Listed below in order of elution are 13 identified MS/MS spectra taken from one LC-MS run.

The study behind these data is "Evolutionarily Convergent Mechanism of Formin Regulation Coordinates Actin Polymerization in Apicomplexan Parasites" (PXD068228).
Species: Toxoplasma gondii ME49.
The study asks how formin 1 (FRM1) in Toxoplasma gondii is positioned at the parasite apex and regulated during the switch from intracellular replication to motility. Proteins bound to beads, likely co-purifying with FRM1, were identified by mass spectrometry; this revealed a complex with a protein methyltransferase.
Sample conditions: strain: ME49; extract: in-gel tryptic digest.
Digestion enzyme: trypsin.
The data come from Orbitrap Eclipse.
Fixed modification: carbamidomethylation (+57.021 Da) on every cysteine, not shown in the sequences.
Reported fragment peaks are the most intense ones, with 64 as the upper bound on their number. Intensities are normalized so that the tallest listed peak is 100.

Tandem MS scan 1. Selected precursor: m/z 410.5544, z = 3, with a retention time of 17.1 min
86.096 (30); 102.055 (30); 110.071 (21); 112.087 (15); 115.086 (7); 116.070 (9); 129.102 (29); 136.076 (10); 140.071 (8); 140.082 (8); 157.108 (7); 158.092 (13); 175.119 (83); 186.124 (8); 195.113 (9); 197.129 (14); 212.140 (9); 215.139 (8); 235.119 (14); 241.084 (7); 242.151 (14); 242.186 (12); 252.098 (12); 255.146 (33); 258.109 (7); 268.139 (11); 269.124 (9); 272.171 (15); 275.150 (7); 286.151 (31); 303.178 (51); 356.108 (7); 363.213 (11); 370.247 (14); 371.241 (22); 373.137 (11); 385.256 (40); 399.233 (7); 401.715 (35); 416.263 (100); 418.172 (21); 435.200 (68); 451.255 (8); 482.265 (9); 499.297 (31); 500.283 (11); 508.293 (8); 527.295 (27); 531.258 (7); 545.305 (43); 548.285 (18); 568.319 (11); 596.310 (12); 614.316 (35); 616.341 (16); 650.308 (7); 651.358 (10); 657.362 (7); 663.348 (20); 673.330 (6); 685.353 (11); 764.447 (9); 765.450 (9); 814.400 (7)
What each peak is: 86.096: imm. L/I | 102.055: imm. E | 112.087: imm. R-NH3 | 157.108: y(1)-H2O+ | 158.092: y(1)-NH3+ | 175.119: y(1)+ | 242.151: internal LQ | 242.186: b(2)+ | 258.109: internal QE | 286.151: y(2)-NH3+ | 303.178: y(2)+ | 370.247: b(3)+ | 373.137: internal QED | 399.233: y(3)-NH3+ | 416.263: y(3)+ | 482.265: b(4)-NH3+ | 527.295: y(4)-H2O+ | 545.305: y(4)+ | 596.310: b(5)-H2O+ | 614.316: b(5)+ | 616.341: y(5)+ | 657.362: a(6)+ | 685.353: b(6)+ | 814.400: b(7)+
Best hit: KLQEDAELQR
Est. probability: 99%
Source protein: U2 small nuclear ribonucleoprotein family protein, putative (TGME49_205010, S8F8W2); Neutral mass: 1228.641 Da

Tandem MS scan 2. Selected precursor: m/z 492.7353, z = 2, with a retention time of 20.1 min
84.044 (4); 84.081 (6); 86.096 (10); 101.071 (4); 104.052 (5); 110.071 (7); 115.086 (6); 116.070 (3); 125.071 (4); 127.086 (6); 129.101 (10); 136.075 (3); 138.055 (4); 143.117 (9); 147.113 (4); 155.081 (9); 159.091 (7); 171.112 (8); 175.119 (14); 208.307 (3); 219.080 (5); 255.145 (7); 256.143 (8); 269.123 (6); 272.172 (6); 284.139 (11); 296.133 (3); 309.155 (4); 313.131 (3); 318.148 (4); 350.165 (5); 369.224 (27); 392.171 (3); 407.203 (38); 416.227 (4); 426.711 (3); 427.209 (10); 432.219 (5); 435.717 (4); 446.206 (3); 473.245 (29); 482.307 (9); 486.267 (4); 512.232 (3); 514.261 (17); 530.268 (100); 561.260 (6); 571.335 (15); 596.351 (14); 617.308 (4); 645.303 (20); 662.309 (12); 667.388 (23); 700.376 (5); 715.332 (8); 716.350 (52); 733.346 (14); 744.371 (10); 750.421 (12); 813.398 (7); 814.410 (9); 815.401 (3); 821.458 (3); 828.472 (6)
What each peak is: 127.086: internal GP-CO | 155.081: internal GP | 159.091: imm. W | 175.119: y(1)+ | 255.145: y(2)-NH3+ | 256.143: internal PW-CO | 269.123: b(4)+ | 272.172: y(2)+ | 284.139: internal PW | 350.165: y(7)-NH3++ | 407.203: y(8)++ | 416.227: y(4)+ | 426.711: y(9)-H2O++ | 435.717: y(9)++ | 473.245: y(5)+ | 512.232: b(6)+ | 530.268: y(6)+ | 716.350: y(7)+ | 813.398: y(8)+
Best hit: GGGPWGGGSPR
Est. probability: 99%
Source protein: RNA recognition motif-containing protein (TGME49_270880, S8F1H5); Neutral mass: 983.456 Da
Probably co-isolated: VAM(+15.99)ANLPPR (2+, m/z 492.77): 171.112: b(2)+ | 318.148: b(3)+ | 369.224: y(3)+ | 482.307: y(4)+ | 596.351: y(5)+ | 667.388: y(6)+

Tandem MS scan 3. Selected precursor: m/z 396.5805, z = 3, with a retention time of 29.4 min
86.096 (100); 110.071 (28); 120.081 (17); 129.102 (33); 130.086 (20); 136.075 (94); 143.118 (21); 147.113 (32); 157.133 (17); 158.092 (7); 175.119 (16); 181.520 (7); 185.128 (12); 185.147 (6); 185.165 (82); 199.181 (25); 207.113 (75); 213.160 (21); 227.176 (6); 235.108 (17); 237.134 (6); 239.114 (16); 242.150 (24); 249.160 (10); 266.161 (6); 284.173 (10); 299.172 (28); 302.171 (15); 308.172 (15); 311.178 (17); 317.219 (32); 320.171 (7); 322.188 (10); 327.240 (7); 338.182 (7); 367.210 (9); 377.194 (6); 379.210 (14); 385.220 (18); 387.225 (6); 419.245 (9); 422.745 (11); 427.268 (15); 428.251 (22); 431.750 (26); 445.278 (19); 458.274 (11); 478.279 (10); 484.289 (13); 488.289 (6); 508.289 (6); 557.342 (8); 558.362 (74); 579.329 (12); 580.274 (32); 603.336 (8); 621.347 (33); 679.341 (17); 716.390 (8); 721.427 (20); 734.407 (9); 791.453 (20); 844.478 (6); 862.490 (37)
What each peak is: 86.096: imm. L/I | 110.071: imm. H | 129.102: y(1)-H2O+ | 130.086: y(1)-NH3+ | 147.113: y(1)+ | 185.165: a(2)+ | 213.160: b(2)+ | 242.150: internal IAG | 266.161: y(2)-H2O+ | 284.173: y(2)+ | 302.171: y(5)-H2O++ | 308.172: internal GIH | 311.178: y(5)++ | 320.171: internal HVT-H2O | 338.182: internal HVT | 367.210: y(3)-H2O+ | 379.210: internal AGIH | 385.220: y(3)+ | 387.225: y(7)-H2O++ | 422.745: y(8)-H2O++ | 431.750: y(8)++ | 484.289: y(4)+ | 488.289: y(9)++ | 603.336: y(5)-H2O+ | 621.347: y(5)+ | 791.453: y(7)+ | 844.478: y(8)-H2O+ | 862.490: y(8)+
Best hit: VLIAGIHVTHK
Est. probability: 99%
Source protein: Inositol polyphosphate-related phosphatase domain-containing protein (TGME49_202200, S8GNW3); Neutral mass: 1186.720 Da

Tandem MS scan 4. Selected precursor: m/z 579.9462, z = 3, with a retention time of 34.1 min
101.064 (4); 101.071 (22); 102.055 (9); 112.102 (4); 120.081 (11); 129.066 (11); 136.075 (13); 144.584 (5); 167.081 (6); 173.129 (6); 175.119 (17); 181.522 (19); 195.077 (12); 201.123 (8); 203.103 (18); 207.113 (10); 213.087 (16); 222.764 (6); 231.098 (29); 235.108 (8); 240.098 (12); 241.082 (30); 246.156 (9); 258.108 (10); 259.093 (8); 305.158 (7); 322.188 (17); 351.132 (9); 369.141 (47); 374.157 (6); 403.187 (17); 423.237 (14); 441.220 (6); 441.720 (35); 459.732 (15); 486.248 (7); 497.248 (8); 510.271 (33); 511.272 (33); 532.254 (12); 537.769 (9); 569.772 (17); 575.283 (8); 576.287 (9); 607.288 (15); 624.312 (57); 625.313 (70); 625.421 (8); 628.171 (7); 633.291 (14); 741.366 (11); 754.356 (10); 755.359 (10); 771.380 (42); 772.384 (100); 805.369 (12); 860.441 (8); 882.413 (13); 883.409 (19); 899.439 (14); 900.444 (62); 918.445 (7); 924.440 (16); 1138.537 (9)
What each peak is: 101.071: imm. Q | 102.055: imm. E | 136.075: imm. Y | 175.119: y(1)+ | 203.103: a(2)+ | 213.087: b(2)-H2O+ | 231.098: b(2)+ | 235.108: y(4)-NH3++ | 403.187: y(7)++ | 459.732: y(8)++ | 486.248: y(4)+ | 532.254: y(9)-H2O++ | 537.769: y(10)-CH4SO++ | 569.772: y(10)++ | 633.291: y(5)+ | 741.366: y(7)-CH4SO+ | 754.356: y(13)++ | 805.369: y(7)+ | 900.444: y(8)-H2O+ | 918.445: y(8)+ | 1138.537: y(10)+
Best hit: TEQQLGYLTAM(+15.99)HSSR
Est. probability: 90%
Source protein: Rhoptry metalloprotease toxolysin TLN1 (TLN1, S8G9G0); Neutral mass: 1736.817 Da

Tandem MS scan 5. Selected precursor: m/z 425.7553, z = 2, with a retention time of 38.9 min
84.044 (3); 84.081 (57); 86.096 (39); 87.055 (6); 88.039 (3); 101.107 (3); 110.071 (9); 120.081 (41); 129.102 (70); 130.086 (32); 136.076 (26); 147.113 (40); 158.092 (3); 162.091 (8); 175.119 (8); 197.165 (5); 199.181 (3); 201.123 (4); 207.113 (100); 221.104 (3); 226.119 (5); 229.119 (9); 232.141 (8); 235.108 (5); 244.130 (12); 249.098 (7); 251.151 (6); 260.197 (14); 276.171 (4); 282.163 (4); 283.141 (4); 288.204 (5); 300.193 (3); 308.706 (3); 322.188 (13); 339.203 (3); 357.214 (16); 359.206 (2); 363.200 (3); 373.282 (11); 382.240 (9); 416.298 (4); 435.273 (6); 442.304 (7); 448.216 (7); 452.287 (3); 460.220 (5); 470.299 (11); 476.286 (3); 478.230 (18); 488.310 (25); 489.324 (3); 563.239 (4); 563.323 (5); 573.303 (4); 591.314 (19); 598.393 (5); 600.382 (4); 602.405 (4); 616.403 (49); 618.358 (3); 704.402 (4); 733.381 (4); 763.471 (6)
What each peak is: 84.081: imm. K-NH3 | 86.096: imm. L/I | 88.039: imm. D | 101.107: imm. K | 120.081: imm. F | 129.102: y(1)-H2O+ | 130.086: y(1)-NH3+ | 147.113: y(1)+ | 201.123: internal DL-CO | 207.113: a(2)+ | 229.119: internal DL | 235.108: b(2)+ | 244.130: internal KD | 260.197: y(2)+ | 276.171: internal FK | 300.193: y(5)-NH3++ | 308.706: y(5)++ | 357.214: internal KDL | 363.200: b(3)+ | 373.282: y(3)+ | 382.240: y(6)++ | 460.220: b(4)-H2O+ | 470.299: y(4)-H2O+ | 478.230: b(4)+ | 488.310: y(4)+ | 563.323: a(5)+ | 573.303: b(5)-H2O+ | 591.314: b(5)+ | 598.393: y(5)-H2O+ | 616.403: y(5)+ | 704.402: b(6)+ | 763.471: y(6)+
Best hit: SFKDLLK
Est. probability: 99%
Source protein: Dense granule protein 7 (GRA7, O00933); Neutral mass: 849.496 Da
Probably co-isolated: LHALLYDSEGR (3+, m/z 425.22): 175.119: y(1)+ | 232.141: y(2)+ | 251.151: b(2)+ | 322.188: b(3)+ | 435.273: b(4)+ | 448.216: y(4)+ | 563.239: y(5)+

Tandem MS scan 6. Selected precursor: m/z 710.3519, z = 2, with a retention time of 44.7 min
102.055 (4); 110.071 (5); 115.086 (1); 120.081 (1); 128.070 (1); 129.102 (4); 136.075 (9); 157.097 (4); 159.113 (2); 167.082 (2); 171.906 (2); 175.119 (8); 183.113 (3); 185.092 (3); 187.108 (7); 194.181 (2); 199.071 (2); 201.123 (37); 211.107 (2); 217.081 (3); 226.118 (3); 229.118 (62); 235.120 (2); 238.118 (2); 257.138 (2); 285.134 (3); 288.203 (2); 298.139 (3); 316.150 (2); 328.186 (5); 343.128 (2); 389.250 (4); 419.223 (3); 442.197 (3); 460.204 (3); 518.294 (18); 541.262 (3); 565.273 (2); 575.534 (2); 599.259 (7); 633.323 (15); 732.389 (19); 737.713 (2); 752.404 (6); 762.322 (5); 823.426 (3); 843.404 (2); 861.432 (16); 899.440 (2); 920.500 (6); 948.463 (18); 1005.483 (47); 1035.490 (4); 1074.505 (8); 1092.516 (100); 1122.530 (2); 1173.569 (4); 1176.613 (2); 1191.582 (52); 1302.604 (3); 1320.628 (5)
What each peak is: 102.055: imm. E | 159.113: internal VS-CO | 175.119: y(1)+ | 187.108: internal VS | 199.071: internal SE-H2O | 201.123: a(2)+ | 211.107: b(2)-H2O+ | 217.081: internal SE | 229.118: b(2)+ | 288.203: y(2)+ | 298.139: internal EVS-H2O | 316.150: internal EVS | 328.186: b(3)+ | 389.250: y(3)+ | 518.294: y(4)+ | 541.262: b(6)-H2O+ | 633.323: y(5)+ | 732.389: y(6)+ | 861.432: y(7)+ | 948.463: y(8)+ | 1005.483: y(9)+ | 1074.505: y(10)-H2O+ | 1092.516: y(10)+ | 1173.569: y(11)-H2O+ | 1191.582: y(11)+ | 1320.628: y(12)+
Best hit: VEVSGSEVDETIR
Est. probability: 99%
Source protein: Protein kinase domain-containing protein (TGME49_321650, S8F8L2); Neutral mass: 1418.689 Da
Probably co-isolated: HFAENYSSSEPSPDTDVRVDHPSAPAPHVGGSAK (5+, m/z 709.93): 285.134: b(2)+ | 419.223: y(5)+ | 599.259: b(5)+ | 752.404: y(8)+ | 762.322: b(6)+ | 920.500: y(10)+

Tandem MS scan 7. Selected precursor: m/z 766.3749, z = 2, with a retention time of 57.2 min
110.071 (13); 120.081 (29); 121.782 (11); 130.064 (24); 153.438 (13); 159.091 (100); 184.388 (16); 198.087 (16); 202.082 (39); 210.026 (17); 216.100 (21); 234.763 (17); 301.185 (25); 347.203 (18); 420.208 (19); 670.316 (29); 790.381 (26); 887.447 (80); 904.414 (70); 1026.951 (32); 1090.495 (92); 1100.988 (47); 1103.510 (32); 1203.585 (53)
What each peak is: 159.091: imm. W | 198.087: b(3)-H2O+ | 216.100: b(3)+ | 347.203: y(3)+ | 790.381: y(7)+ | 904.414: y(8)+ | 1090.495: y(9)+ | 1203.585: y(10)+
Best hit: ASGLLWNQEADTAR
Est. probability: 90%
Source protein: Uncharacterized protein (TGME49_309600, A0A125YR84); Neutral mass: 1530.735 Da

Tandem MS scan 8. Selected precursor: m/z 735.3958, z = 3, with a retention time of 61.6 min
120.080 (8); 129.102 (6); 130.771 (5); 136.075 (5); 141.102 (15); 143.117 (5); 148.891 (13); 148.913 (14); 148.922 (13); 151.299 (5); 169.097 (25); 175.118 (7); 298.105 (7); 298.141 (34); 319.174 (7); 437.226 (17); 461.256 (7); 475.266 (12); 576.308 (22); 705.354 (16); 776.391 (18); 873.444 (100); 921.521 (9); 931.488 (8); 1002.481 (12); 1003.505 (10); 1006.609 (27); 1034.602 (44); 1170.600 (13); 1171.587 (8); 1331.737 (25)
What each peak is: 141.102: internal PA-CO | 169.097: internal PA | 175.118: y(1)+ | 298.141: internal PAE | 319.174: y(3)+ | 437.226: y(9)++ | 475.266: y(5)+ | 576.308: y(6)+ | 705.354: y(7)+ | 776.391: y(8)+ | 873.444: y(9)+ | 1002.481: y(10)+ | 1006.609: a(10)+ | 1034.602: b(10)+ | 1331.737: b(13)+
Best hit: LPELRPAVSAPAEPAETGVSGR
Est. probability: 90%
Source protein: Methyltransferase MTA70, putative (TGME49_217350, A0A125YLJ5); Neutral mass: 2203.166 Da

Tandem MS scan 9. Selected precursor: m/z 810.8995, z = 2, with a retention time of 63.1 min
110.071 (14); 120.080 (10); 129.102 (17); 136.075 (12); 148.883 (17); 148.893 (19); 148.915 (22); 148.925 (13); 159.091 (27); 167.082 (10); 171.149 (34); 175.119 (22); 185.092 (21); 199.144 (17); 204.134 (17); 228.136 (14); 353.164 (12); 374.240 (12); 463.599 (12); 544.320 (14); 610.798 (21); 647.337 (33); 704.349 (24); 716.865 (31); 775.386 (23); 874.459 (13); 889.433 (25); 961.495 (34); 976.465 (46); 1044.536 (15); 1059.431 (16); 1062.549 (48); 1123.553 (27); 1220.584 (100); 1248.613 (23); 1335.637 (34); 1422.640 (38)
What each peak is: 120.080: imm. F | 171.149: a(2)+ | 175.119: y(1)+ | 199.144: b(2)+ | 544.320: y(5)+ | 610.798: y(11)++ | 704.349: y(6)+ | 775.386: y(7)+ | 889.433: y(8)+ | 976.465: y(9)+ | 1220.584: y(11)+ | 1422.640: y(13)+
Best hit: VVSDPFSNACGQLAR
Est. probability: 90%
Source protein: Leucine rich repeat-containing protein (TGME49_222660, S8GJQ0); Neutral mass: 1619.784 Da

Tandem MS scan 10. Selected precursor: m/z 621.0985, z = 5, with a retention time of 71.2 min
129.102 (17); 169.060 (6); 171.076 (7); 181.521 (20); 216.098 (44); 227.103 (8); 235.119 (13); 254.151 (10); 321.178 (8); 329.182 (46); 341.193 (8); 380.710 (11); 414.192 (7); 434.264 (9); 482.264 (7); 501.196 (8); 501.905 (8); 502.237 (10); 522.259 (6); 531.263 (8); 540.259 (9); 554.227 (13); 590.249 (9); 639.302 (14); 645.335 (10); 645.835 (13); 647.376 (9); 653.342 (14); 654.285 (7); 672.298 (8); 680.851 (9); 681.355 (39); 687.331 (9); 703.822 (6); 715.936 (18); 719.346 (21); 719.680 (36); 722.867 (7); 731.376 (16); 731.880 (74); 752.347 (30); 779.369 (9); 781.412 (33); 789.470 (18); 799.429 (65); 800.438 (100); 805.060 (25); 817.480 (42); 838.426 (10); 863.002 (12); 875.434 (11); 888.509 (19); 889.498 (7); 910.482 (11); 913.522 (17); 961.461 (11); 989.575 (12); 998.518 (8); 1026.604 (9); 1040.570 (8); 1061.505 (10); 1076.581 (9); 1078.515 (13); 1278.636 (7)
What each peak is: 129.102: y(1)-H2O+ | 216.098: a(2)+ | 329.182: internal TAVG | 341.193: y(3)+ | 380.710: y(6)++ | 501.196: b(5)-H2O+ | 501.905: y(12)+++ | 502.237: y(12)+++ 13C | 522.259: y(8)-H2O++ | 531.263: y(8)++ | 540.259: internal PHFSA | 590.249: b(6)+ | 639.302: y(10)++ | 653.342: internal PHFSAL | 703.822: y(11)++ | 719.346: y(18)+++ | 719.680: y(18)+++ 13C | 752.347: y(12)++ | 805.060: y(21)+++ | 875.434: y(7)+ | 961.461: y(16)++ | 1078.515: y(18)++
Best hit: ENSSTAVGSIPHFSALPESEWDYKQHGK
Est. probability: 90%
Source protein: Alpha-carbonic anhydrase domain-containing protein (TGME49_297070, S8FBC4); Neutral mass: 3100.456 Da
Probably co-isolated: ESAQAQGLSTAGLNVLSSK (3+, m/z 620.99): 321.178: y(3)+ | 434.264: y(4)+ | 647.376: y(6)+ | 672.298: b(7)+ | 817.480: y(8)+

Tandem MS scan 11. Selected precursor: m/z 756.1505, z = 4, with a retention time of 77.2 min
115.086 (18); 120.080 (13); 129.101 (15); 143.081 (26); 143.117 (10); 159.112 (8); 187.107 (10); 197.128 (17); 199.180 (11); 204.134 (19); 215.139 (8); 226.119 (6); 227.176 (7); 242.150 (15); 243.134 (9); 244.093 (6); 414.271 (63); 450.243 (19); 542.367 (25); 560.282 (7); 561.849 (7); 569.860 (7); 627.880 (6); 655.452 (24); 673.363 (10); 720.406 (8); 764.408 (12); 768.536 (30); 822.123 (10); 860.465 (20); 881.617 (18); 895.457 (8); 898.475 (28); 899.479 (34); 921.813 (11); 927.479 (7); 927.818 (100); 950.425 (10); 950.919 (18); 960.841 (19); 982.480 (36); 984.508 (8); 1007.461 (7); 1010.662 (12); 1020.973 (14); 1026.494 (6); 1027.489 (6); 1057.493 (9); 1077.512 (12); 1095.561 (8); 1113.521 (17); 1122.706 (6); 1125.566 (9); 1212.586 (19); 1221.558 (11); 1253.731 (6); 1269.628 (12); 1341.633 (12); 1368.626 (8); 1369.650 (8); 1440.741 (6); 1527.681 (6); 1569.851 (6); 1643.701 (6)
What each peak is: 115.086: a(2)+ | 129.101: y(1)-H2O+ | 143.081: b(2)+ | 159.112: y(3)++ | 187.107: y(2)-NH3+ | 204.134: y(2)+ | 242.150: b(3)+ | 244.093: internal GDA | 414.271: y(4)+ | 542.367: y(5)+ | 569.860: y(10)++ | 655.452: y(6)+ | 720.406: y(13)++ | 768.536: y(7)+ | 881.617: y(8)+ | 898.475: y(25)+++ | 927.479: y(26)+++ | 1010.662: y(9)+ | 1057.493: b(11)+ | 1253.731: y(11)+
Best hit: AAVSDDGDAVRPTVVEGEDQELLLKPIGK
Est. probability: 99%
Source protein: Transmembrane protein (TGME49_204340, S8F2P8); Neutral mass: 3020.573 Da
Probably co-isolated: LESSISMTFLNNR (2+, m/z 756.38): 243.134: b(2)+ | 764.408: y(6)+ | 982.480: y(8)+ | 1095.561: y(9)+ | 1269.628: y(11)+

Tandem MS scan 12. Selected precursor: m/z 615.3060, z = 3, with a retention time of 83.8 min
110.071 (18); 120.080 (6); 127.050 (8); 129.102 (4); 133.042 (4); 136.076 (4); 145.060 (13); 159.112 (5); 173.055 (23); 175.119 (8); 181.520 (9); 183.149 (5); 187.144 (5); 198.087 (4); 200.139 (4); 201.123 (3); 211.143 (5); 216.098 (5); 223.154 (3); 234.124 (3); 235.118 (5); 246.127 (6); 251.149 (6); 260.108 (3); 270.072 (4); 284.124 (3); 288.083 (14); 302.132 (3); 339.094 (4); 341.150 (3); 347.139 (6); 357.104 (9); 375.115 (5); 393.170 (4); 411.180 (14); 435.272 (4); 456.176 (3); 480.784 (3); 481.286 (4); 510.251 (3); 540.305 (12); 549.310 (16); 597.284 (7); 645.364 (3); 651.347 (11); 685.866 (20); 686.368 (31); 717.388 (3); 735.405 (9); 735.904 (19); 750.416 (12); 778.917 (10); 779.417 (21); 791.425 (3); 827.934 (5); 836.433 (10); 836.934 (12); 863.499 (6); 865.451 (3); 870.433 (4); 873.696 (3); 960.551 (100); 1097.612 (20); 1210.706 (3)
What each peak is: 110.071: imm. H | 120.080: imm. F | 133.042: imm. C(cam) | 145.060: a(2)+ | 173.055: b(2)+ | 175.119: y(1)+ | 183.149: internal PI-CO | 211.143: internal PI | 223.154: internal IH-CO | 235.118: internal HP | 251.149: internal IH | 260.108: internal VC | 270.072: b(3)-H2O+ | 288.083: b(3)+ | 347.139: internal SVC | 357.104: b(4)-H2O+ | 375.115: b(4)+ | 411.180: internal CIH | 435.272: y(3)+ | 456.176: b(5)-H2O+ | 480.784: y(8)++ | 481.286: y(8)++ 13C | 510.251: internal VCIH | 540.305: y(9)-H2O++ | 549.310: y(9)++ | 597.284: b(11)++ | 651.347: y(5)+ | 685.866: y(11)++ | 686.368: y(11)++ 13C | 735.405: y(12)++ | 750.416: y(6)+ | 778.917: y(13)++ | 836.433: y(14)++ | 836.934: y(14)++ 13C | 863.499: y(7)+ | 960.551: y(8)+ | 1097.612: y(9)+ | 1210.706: y(10)+
Best hit: DGDSVCIHPIVSEFIR
Est. probability: 99%
Source protein: C-5 cytosine-specific DNA methylase superfamily protein (TGME49_243610, S8GF75); Neutral mass: 1842.896 Da

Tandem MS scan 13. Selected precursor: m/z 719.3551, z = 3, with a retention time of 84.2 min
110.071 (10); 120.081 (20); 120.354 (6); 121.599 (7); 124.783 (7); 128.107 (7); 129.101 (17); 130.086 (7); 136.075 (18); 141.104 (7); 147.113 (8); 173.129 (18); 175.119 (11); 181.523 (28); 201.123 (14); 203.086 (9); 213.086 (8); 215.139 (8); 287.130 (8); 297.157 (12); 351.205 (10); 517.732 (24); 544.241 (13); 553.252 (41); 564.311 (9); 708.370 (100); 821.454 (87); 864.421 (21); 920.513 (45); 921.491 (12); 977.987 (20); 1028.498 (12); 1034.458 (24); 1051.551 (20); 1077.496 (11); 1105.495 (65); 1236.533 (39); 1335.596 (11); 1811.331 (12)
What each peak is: 120.081: imm. F | 136.075: imm. Y | 173.129: internal SI-CO | 175.119: y(1)+ | 201.123: internal SI | 203.086: internal AM | 287.130: y(2)-NH3+ | 517.732: b(9)++ | 544.241: b(10)-H2O++ | 553.252: b(10)++ | 564.311: y(4)+ | 708.370: y(6)+ | 821.454: y(7)+ | 920.513: y(8)+ | 1034.458: b(9)+ | 1051.551: y(9)+ | 1077.496: a(10)+ | 1105.495: b(10)+ | 1236.533: b(11)+ | 1335.596: b(12)+
Best hit: LREEGGYDNAMVIGSIFER
Est. probability: 90%
Source protein: Selenide, water dikinase (TGME49_280560, A0A125YUJ3); Neutral mass: 2155.043 Da